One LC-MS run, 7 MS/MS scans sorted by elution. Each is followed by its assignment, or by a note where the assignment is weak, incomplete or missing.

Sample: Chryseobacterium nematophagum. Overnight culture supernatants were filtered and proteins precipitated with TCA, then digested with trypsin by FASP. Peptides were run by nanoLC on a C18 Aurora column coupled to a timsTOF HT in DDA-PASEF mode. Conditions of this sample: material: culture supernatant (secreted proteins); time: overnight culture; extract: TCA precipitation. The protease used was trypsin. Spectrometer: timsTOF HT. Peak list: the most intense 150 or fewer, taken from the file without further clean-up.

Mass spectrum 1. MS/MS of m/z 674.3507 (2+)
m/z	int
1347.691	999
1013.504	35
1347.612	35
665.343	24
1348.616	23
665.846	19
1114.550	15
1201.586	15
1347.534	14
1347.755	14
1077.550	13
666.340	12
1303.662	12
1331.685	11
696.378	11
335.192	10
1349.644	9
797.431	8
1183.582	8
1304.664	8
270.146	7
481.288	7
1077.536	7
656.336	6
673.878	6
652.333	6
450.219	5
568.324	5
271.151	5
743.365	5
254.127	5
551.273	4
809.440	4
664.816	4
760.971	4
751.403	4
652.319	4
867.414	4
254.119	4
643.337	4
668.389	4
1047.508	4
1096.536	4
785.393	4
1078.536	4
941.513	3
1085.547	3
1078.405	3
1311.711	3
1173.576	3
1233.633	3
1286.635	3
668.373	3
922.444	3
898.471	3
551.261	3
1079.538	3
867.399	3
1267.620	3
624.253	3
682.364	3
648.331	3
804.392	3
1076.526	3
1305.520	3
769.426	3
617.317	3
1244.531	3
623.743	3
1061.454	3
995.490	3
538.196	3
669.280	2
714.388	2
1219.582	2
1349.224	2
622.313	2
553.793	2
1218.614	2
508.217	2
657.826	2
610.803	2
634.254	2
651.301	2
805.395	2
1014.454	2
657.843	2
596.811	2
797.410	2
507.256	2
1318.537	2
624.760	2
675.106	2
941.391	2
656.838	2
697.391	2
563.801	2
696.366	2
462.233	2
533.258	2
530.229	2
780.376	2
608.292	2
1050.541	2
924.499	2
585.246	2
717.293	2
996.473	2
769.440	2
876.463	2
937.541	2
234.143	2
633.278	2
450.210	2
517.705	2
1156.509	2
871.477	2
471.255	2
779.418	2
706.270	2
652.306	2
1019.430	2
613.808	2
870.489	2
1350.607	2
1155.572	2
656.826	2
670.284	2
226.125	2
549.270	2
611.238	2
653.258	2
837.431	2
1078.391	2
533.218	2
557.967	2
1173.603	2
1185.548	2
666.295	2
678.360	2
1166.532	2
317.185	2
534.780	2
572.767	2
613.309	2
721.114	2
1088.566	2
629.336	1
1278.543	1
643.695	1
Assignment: NRPLSQTTDTSK
ID confidence: 0.90
Other possibilities: none found
Modified residues: none | Molecular formula: C54H94N18O22 | Monoisotopic mass: 1346.6790 Da | Species: Chryseobacterium nematophagum | Residues the ladder does not order: N1-R2, P3-L4
Peak labels: 234.143 y2, 335.192 y3, 450.219 y4, 551.273 y5, 652.319 y6, 780.376 y7, 867.414 y8, 1077.550 y10, 481.288 b4, 568.324 b5, 696.378 b6, 797.431 b7, 898.471 b8, 1013.504 b9, 507.256 b9^2+, 1114.550 b10, 1201.586 b11, 317.185 y3-H2O, 533.258 y5-H2O, 254.127 b2-NH3, 779.418 b7-H2O, 995.490 b9-H2O, 996.473 b9-NH3, 1096.536 b10-H2O, 549.270 b10-NH3^2+, 1183.582 b11-H2O, 668.389 a6, 665.343 p-H2O^2+, 1347.691 p, 665.846 p-H2O^2+ isotope

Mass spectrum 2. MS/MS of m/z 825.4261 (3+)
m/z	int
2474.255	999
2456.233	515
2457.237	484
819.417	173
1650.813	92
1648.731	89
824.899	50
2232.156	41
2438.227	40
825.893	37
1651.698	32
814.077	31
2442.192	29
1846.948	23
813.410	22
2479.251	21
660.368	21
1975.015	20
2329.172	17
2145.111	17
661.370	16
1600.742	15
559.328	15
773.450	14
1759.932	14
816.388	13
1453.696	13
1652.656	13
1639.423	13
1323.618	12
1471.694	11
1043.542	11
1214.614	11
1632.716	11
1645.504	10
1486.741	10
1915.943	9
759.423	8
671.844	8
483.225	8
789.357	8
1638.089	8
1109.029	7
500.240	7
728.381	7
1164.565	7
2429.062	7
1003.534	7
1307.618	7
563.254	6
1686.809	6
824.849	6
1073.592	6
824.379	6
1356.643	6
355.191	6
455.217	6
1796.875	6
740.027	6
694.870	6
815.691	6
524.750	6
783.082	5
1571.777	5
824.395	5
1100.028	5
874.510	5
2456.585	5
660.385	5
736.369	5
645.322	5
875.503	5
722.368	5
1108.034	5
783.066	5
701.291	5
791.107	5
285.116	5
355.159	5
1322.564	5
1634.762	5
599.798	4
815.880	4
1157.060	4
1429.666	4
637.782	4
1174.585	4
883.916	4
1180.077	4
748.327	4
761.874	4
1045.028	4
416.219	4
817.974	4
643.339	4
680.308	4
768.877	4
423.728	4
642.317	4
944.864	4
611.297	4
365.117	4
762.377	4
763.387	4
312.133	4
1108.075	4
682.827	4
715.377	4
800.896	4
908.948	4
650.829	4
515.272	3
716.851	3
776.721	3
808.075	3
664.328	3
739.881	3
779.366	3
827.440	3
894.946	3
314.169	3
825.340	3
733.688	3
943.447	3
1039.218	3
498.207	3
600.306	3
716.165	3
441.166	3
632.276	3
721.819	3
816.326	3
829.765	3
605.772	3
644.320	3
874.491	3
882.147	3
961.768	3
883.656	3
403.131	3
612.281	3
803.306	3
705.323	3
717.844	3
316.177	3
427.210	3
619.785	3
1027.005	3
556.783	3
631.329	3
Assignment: QNSGLQSENKKQEETITGQNIK
ID confidence: 0.99
Other possibilities: none found
Modified residues: none | Molecular formula: C101H172N32O40 | Monoisotopic mass: 2473.2409 Da | Species: Chryseobacterium nematophagum | Residues the ladder does not order: Q1-N2, G4-L5, E8-K10, G18-N20
Peak labels: 559.328 y5, 660.368 y6, 773.450 y7, 874.491 y8, 1003.534 y9, 694.870 y12^2+, 1759.932 y15, 1846.948 y16, 1975.015 y17, 2145.111 y19, 2232.156 y20, 500.240 b5, 1214.614 b11, 671.844 b12^2+, 1471.694 b13, 736.369 b13^2+, 1600.742 b14, 800.896 b14^2+, 1915.943 b17, 1108.034 b20^2+, 1164.565 b21^2+, 643.339 y6-NH3, 1108.075 y20-NH3^2+, 2329.172 y21-NH3, 312.133 b3-H2O, 483.225 b5-NH3, 1453.696 b13-H2O, 1796.875 b16-H2O, 819.417 p-H2O^3+, 2474.255 p, 661.370 y6 isotope

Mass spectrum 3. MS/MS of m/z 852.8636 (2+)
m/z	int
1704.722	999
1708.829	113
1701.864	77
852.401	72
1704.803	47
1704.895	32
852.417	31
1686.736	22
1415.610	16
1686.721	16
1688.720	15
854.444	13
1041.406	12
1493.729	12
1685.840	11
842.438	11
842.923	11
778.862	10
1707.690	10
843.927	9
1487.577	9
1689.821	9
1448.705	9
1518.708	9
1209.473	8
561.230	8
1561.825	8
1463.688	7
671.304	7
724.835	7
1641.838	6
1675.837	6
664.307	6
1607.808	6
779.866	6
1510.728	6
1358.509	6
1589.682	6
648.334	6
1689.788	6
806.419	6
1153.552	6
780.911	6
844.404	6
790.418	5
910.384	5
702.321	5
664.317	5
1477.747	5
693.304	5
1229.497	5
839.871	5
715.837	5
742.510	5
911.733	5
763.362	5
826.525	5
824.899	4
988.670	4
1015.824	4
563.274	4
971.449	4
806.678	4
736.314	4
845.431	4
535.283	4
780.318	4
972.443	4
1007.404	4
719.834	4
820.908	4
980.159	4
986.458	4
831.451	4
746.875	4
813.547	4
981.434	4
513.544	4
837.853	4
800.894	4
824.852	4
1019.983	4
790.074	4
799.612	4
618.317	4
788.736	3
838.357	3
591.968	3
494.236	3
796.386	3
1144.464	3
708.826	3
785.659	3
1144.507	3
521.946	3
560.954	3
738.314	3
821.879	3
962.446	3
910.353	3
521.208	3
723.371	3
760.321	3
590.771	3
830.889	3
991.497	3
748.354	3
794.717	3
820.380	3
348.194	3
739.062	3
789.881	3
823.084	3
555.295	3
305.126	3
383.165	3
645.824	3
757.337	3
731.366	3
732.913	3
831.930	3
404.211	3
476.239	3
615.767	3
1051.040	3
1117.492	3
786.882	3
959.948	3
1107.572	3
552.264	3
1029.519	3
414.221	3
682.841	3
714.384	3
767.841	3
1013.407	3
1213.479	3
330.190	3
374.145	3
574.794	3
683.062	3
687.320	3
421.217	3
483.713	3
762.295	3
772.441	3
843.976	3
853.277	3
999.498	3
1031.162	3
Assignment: SSDRDYWMTSEEAK
ID confidence: 0.60
Other possibilities: anything else (0.40)
Peak labels: 476.239 y4, 563.274 y5, 664.317 y6, 981.434 y8, 1144.507 y9, 1415.610 y11, 561.230 b5, 910.384 b7, 1041.406 b8, 521.208 b8^2+, 1229.497 b10, 1358.509 b11, 1487.577 b12, 1704.722 p

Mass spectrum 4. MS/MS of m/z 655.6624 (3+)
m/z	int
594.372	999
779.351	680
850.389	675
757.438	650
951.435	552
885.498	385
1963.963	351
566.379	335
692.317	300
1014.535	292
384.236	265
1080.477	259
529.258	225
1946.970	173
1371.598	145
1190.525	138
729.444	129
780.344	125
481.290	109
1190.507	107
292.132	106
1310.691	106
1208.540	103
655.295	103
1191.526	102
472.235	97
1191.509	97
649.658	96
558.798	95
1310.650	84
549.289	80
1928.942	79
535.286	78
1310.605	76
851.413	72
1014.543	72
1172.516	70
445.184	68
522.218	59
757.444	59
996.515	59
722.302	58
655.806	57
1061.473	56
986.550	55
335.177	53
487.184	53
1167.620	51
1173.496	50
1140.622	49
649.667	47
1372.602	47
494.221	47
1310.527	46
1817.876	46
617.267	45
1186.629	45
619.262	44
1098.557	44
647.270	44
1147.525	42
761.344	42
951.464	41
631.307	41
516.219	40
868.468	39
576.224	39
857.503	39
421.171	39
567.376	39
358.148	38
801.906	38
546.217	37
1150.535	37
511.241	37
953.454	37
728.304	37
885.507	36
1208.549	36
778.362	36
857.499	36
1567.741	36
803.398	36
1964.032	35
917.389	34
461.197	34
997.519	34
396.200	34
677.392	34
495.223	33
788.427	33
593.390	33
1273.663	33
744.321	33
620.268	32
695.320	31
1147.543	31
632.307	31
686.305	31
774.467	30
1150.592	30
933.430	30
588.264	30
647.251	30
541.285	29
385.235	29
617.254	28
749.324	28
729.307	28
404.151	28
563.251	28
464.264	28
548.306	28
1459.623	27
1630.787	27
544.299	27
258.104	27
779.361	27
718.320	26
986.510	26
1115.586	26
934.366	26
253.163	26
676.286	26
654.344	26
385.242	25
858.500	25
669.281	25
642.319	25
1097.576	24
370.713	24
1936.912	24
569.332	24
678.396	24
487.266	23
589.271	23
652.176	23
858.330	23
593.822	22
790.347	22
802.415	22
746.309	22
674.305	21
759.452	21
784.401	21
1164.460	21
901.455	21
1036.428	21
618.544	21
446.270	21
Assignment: LRNPIYQETASYGHMGK
ID confidence: 0.99
Other possibilities: none found
Modified residues: none | Molecular formula: C86H133N25O26S | Monoisotopic mass: 1963.9574 Da | Species: Chryseobacterium nematophagum | Residues the ladder does not order: L1-N3, M15-K17
Peak labels: 335.177 y3, 472.235 y4, 529.258 y5, 692.317 y6, 779.351 y7, 850.389 y8, 951.435 y9, 1080.477 y10, 1208.540 y11, 1371.598 y12, 686.305 y12^2+, 384.236 b3, 481.290 b4, 594.372 b5, 757.438 b6, 885.498 b7, 1014.535 b8, 1115.586 b9, 1186.629 b10, 593.822 b10^2+, 1273.663 b11, 1630.787 b14, 761.344 y7-H2O, 933.430 y9-H2O, 1190.525 y11-H2O, 253.163 b2-NH3, 464.264 b4-NH3, 370.713 b6-NH3^2+, 868.468 b7-NH3, 996.515 b8-H2O, 1097.576 b9-H2O, 1098.557 b9-NH3, 549.289 b9-H2O^2+, 566.379 a5, 729.444 a6, 857.503 a7, 986.550 a8, 649.658 p-H2O^3+, 292.132 internal YQ, 421.171 internal YQE, 445.184 internal SYGH, 522.218 internal YQET, 631.307 internal PIYQE, 385.242 b3 isotope, 632.307 internal PIYQE isotope, 858.500 a7 isotope, 997.519 b8-H2O isotope, 1191.526 y11-H2O isotope, 1372.602 y12 isotope

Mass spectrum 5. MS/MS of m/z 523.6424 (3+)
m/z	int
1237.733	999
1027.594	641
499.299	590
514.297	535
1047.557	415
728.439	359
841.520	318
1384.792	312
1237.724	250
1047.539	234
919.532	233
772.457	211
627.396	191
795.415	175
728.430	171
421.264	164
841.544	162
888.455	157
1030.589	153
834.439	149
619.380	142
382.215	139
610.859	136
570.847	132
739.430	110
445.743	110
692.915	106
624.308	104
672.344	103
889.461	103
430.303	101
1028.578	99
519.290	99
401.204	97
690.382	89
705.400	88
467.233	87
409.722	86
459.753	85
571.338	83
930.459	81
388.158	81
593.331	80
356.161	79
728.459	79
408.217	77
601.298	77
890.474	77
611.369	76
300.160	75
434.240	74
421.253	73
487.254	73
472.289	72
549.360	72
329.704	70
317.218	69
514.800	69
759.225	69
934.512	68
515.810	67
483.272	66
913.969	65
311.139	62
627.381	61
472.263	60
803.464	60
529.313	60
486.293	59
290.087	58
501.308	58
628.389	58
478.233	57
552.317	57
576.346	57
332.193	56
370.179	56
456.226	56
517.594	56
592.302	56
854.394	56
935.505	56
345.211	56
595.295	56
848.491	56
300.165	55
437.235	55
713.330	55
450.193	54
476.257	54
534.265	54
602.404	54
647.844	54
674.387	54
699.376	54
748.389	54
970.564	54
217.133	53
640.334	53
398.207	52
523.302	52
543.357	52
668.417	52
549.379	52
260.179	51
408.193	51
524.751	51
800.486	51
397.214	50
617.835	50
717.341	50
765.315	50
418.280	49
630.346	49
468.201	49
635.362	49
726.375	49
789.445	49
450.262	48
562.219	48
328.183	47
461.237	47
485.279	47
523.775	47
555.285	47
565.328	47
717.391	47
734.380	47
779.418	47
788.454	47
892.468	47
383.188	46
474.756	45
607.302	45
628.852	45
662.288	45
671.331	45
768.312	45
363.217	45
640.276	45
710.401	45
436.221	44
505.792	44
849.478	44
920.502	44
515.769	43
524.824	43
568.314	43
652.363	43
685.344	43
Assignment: ALFPIGELTKPQVR
ID confidence: 0.99
Other possibilities: none found
Modified residues: none | Molecular formula: C73H121N19O19 | Monoisotopic mass: 1567.9086 Da | Species: Chryseobacterium nematophagum | Residues the ladder does not order: A1-L2, P11-R14
Peak labels: 499.299 y4, 627.396 y5, 728.439 y6, 841.520 y7, 421.264 y7^2+, 970.564 y8, 1027.594 y9, 514.297 y9^2+, 570.847 y10^2+, 1237.724 y11, 1384.792 y12, 332.193 b3, 505.792 y9-NH3^2+, 610.859 y11-NH3^2+, 401.204 internal GELT, 514.800 y9^2+ isotope

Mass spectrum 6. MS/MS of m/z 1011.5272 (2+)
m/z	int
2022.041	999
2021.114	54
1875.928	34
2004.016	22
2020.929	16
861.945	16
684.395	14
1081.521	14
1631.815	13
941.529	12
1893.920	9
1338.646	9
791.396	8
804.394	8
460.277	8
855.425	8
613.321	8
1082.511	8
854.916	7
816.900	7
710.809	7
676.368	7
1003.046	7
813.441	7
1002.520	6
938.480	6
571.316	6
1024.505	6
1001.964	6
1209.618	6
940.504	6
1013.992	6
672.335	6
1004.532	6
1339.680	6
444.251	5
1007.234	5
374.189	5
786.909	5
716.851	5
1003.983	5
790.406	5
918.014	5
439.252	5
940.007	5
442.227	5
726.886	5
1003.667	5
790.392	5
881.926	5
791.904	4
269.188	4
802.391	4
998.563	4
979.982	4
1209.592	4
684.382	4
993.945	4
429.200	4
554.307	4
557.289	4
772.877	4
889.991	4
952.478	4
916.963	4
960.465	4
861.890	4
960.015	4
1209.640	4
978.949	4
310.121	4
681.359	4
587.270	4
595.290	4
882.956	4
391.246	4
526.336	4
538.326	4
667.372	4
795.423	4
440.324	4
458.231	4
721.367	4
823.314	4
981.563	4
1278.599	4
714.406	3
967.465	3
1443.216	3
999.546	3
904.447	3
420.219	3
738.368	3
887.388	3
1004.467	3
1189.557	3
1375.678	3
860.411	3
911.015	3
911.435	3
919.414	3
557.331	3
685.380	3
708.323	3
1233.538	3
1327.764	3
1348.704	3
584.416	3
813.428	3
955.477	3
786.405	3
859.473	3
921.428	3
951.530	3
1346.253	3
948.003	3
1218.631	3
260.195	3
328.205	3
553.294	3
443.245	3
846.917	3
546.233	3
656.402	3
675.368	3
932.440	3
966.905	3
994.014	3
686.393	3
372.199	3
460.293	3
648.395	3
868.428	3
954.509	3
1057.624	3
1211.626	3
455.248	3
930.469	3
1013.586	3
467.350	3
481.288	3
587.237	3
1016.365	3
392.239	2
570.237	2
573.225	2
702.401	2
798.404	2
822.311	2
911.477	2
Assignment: LSLEQIEKGGYEHFMLK
ID confidence: 0.90
Other possibilities: none found
Modified residues: none | Molecular formula: C92H144N22O27S | Monoisotopic mass: 2021.0292 Da | Species: Chryseobacterium nematophagum | Residues the ladder does not order: L1-S2, H13-F14
Peak labels: 260.195 y2, 391.246 y3, 675.368 y5, 967.465 y7, 1024.505 y8, 1081.521 y9, 1209.618 y10, 1338.646 y11, 790.406 y13^2+, 854.916 y14^2+, 911.477 y15^2+, 443.245 b4, 571.316 b5, 684.395 b6, 813.441 b7, 941.529 b8, 998.563 b9, 1218.631 b11, 1631.815 b14, 881.926 b15^2+, 1875.928 b16, 938.480 b16^2+, 786.405 y6-H2O, 553.294 b5-H2O, 667.372 b6-NH3, 795.423 b7-H2O, 656.402 a6, 1002.520 p-H2O^2+, 2022.041 p

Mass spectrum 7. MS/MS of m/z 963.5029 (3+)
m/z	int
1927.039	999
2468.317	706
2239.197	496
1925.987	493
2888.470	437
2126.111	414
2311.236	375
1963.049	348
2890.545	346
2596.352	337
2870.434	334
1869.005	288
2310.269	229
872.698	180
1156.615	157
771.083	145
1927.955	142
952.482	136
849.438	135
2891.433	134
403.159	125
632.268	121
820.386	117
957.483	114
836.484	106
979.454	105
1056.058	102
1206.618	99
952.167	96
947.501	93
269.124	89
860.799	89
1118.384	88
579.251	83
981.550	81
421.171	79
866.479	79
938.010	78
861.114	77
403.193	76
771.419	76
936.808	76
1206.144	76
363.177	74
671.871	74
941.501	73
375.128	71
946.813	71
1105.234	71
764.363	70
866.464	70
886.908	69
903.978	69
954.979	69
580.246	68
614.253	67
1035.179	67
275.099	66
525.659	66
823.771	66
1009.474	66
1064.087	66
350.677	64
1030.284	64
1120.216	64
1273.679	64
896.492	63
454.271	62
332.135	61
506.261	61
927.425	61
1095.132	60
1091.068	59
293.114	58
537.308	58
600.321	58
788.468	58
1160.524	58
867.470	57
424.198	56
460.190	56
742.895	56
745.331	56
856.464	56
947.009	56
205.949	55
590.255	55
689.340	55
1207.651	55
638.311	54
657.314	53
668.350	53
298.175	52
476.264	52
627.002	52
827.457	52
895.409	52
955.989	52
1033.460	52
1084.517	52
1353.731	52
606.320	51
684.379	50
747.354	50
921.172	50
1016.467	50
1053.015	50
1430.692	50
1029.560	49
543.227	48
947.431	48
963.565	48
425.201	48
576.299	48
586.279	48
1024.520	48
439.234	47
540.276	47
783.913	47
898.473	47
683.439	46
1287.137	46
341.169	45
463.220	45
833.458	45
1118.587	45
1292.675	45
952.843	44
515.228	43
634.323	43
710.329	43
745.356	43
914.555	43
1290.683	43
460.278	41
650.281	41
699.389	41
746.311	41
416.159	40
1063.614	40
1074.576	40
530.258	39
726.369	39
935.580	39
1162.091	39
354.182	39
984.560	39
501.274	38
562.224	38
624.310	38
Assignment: EYQGTALYATGDTDKFLANLKEQLAK
ID confidence: 0.90
Other possibilities: none found
Modified residues: none | Molecular formula: C129H202N32O43 | Monoisotopic mass: 2887.4604 Da | Species: Chryseobacterium nematophagum | Residues the ladder does not order: E1-Y2, A9-K26
Peak labels: 1963.049 y18, 2126.111 y19, 2239.197 y20, 2310.269 y21, 1206.144 y22^2+, 2468.317 y23, 2596.352 y24, 293.114 b2, 421.171 b3, 579.251 b5, 650.281 b6, 938.010 y17-NH3^2+, 275.099 b2-H2O, 403.159 b3-H2O, 460.190 b4-H2O, 562.224 b5-NH3, 632.268 b6-H2O, 745.356 b7-H2O, 979.454 b9-H2O, 957.483 p-H2O^3+, 2888.470 p